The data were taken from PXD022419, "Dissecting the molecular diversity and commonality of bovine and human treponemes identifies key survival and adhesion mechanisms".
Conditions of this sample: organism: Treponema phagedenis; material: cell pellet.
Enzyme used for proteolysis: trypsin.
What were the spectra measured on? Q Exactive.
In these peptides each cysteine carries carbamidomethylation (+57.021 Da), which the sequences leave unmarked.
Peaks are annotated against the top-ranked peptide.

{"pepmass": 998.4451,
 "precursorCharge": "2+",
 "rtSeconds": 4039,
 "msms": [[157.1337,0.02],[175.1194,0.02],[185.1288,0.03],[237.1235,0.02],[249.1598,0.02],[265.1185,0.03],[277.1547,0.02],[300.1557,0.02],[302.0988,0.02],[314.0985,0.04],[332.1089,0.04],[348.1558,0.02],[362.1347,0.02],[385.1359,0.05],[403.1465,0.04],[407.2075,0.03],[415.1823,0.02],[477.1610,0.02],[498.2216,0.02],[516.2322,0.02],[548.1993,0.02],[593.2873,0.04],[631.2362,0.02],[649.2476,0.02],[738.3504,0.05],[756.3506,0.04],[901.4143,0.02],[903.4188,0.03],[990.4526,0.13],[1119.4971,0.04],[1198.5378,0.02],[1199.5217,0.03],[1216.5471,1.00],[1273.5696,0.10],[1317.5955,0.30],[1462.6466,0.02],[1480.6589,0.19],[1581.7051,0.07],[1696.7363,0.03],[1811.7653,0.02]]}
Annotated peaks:
ion	m/z
a(2)	157.1337
y(1)	175.1194
b(2)	185.1288
internal TY-28	237.1235
internal TY	265.1185
b(3)	300.1557
internal ADD	302.0988
internal DDT-18	314.0985
internal DDT	332.1089
internal ADDT	403.1465
y(3)	407.2075
b(4)	415.1823
b(5)-18	498.2216
b(5)	516.2322
y(4)	593.2873
y(5)	756.3506
y(6)	903.4188
y(7)	990.4526
y(8)	1119.4971
y(9)-18	1198.5378
y(9)-17	1199.5217
y(9)	1216.5471
y(10)	1317.5955
y(11)-18	1462.6466
y(11)	1480.6589
y(12)	1581.7051
y(13)	1696.7363
y(14)	1811.7653
Peptide call: IADDTYTPESFYWTMR, probability 99%
Modified residues: none; Elemental formula: C91H126N20O29S; Monoisotopic mass: 1994.8720 Da; Measured neutral mass: 1994.876 Da; Stretches of unproven order: I1-A2, T14-M15